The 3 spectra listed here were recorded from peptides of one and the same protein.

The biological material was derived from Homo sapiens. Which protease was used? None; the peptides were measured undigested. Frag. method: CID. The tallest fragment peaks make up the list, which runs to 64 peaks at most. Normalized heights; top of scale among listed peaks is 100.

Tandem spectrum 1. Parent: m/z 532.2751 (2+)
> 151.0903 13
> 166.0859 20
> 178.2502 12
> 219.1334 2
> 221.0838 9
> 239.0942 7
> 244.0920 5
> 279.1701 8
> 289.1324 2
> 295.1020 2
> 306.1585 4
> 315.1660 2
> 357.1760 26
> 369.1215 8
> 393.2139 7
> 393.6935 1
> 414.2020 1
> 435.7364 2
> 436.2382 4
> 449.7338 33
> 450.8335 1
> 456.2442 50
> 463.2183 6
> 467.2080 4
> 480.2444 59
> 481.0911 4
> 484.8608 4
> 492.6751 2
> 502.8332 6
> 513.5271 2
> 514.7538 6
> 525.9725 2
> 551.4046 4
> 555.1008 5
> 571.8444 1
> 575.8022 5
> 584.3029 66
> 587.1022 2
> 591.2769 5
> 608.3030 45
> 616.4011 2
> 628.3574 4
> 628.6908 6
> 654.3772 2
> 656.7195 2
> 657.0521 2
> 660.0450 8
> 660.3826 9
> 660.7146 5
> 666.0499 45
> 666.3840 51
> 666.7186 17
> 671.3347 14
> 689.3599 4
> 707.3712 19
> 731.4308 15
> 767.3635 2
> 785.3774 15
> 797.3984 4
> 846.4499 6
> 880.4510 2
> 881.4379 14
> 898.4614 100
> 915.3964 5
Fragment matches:
166.0859 y1
244.0920 b2
279.1701 y2
315.1660 int VQS
357.1760 b3
393.2139 y3
456.2442 b4
463.2183 y4-NH3
480.2444 y4
584.3029 b5
591.2769 y5-NH3
608.3030 y5
671.3347 b6
689.3599 y6-H2O
707.3712 y6
767.3635 b7-H2O
785.3774 b7
880.4510 b8-H2O
881.4379 b8-NH3
898.4614 b8
Putative IDs:
#1 NEIVQSNLF | 0.99

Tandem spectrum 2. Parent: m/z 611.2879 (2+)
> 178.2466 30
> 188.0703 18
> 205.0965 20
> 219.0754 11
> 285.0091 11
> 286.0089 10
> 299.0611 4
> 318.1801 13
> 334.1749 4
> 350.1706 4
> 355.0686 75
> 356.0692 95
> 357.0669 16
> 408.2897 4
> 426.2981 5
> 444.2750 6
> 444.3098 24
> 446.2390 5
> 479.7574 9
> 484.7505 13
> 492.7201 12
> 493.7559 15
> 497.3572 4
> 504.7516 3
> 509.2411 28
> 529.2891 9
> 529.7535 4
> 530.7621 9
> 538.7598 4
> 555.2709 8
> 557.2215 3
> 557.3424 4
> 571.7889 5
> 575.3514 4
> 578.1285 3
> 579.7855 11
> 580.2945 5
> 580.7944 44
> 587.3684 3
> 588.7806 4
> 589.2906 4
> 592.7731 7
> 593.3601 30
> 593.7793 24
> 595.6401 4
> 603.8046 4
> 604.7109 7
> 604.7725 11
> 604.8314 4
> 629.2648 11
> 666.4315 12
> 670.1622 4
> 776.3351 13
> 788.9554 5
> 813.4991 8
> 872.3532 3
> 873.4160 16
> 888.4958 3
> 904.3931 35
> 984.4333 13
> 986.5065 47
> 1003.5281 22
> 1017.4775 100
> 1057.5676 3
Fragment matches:
205.0965 y1
318.1801 y2
446.2390 y3
509.2411 b8^2
629.2648 b5
776.3351 b6
904.3931 b7
1017.4775 b8
Putative IDs:
#1 HTNFEFQLW | 0.99

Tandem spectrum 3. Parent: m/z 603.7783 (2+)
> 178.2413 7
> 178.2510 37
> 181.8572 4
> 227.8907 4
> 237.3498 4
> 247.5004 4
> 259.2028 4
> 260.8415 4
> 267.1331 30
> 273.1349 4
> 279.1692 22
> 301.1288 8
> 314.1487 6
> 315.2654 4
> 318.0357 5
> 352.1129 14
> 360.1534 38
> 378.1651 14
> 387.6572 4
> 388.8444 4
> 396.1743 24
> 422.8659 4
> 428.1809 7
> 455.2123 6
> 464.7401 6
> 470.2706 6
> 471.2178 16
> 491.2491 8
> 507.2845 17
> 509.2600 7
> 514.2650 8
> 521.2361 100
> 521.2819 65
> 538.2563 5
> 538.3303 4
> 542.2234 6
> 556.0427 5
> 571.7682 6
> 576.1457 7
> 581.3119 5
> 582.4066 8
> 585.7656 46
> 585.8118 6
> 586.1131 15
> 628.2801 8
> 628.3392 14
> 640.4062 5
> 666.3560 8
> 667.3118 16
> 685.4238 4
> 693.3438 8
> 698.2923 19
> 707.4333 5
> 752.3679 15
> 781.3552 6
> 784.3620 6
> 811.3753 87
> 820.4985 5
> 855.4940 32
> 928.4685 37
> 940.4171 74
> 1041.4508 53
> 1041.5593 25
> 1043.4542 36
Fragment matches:
267.1331 y2
273.1349 a2
301.1288 b2
378.1651 y3-H2O
396.1743 y3
491.2491 y4-H2O
509.2600 y4
521.2361 b8^2
698.2923 b5
811.3753 b6
940.4171 b7
Putative IDs:
#1 HYSFYIETF | 0.99

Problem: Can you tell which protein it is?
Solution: Dedicator of cytokinesis protein 2 (DOCK2, Q92608).